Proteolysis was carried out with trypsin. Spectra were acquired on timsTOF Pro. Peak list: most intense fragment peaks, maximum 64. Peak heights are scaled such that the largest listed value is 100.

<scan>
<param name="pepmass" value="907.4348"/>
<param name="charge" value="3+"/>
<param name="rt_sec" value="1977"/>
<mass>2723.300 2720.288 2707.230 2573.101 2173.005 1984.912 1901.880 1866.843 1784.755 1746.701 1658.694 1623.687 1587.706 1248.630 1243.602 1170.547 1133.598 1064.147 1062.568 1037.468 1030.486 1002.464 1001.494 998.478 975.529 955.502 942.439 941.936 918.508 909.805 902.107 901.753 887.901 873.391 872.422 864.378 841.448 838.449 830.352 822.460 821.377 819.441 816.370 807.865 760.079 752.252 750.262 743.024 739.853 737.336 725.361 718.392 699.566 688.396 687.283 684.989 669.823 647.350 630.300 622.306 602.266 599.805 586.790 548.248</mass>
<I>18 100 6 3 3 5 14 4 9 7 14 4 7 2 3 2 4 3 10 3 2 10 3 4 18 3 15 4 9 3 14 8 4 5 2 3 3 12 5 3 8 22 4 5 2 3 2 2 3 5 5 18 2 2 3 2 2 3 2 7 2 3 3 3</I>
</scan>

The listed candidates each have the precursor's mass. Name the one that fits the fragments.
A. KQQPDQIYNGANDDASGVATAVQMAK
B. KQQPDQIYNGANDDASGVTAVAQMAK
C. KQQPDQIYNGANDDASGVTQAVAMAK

B. The b and y ions that match come to 19 for A, 21 for B and 18 for C.

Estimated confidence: 99%
Assigned peaks: 2720.29 = precursor, 819.44 = y8, 975.53 = y10, 718.39 = y7, 942.44 = b18-18^2+, 1901.88 = b18, 838.45 = b7, 1062.57 = y11, 918.51 = y9, 901.75 = precursor-17^3+, 1587.71 = b14, 622.31 = b11^2+, 873.39 = b16^2+, 725.36 = b6, 1984.91 = b19-18, 1133.60 = y12, 941.94 = y19^2+, 998.48 = y20^2+, 1001.49 = b8, 1243.60 = b11, 2173.01 = b21, 586.79 = b10^2+, 647.35 = y6, 1037.47 = b20^2+, 864.38 = b16-18^2+, 1248.63 = y13